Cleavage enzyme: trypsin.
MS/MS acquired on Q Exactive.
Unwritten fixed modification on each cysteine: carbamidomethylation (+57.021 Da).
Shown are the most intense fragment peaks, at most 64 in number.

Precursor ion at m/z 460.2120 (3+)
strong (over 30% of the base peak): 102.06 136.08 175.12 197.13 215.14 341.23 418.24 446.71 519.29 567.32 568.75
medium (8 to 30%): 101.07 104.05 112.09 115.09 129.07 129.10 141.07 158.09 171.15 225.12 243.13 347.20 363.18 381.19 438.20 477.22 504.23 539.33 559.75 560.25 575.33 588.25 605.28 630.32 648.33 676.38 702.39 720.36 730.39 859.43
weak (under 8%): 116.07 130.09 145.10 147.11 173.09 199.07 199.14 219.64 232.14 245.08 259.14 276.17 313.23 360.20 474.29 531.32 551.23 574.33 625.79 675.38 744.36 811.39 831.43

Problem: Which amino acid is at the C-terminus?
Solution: Arginine, symbol R.

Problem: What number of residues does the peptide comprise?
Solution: Its length is 11 residues.

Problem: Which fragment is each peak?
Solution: 101.07: imm. Q | 102.06: a1 | 104.05: imm. M | 112.09: imm. R-NH3 | 158.09: y1-NH3 | 175.12: y1 | 215.14: a2 | 225.12: b2-H2O | 243.13: b2 | 245.08: internal ED | 363.18: y3 | 381.19: y6++ | 438.20: y7-NH3++ | 446.71: y7++ | 477.22: y4 | 504.23: y8++ | 559.75: y9-H2O++ | 568.75: y9++ | 588.25: y5-NH3 | 605.28: y5 | 744.36: y6-NH3

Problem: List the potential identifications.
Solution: ELEDMRQNGMR
Certainty: almost certain, 99%
Another precursor seems to contribute: RLAPEYETAATR (3+, m/z 459.91): 276.17: y2 | 341.23: b3 | 347.20: y3 | 418.24: y4 | 519.29: y5 | 567.32: b5 | 648.33: y6 | 730.39: b6 | 811.39: y7 | 859.43: b7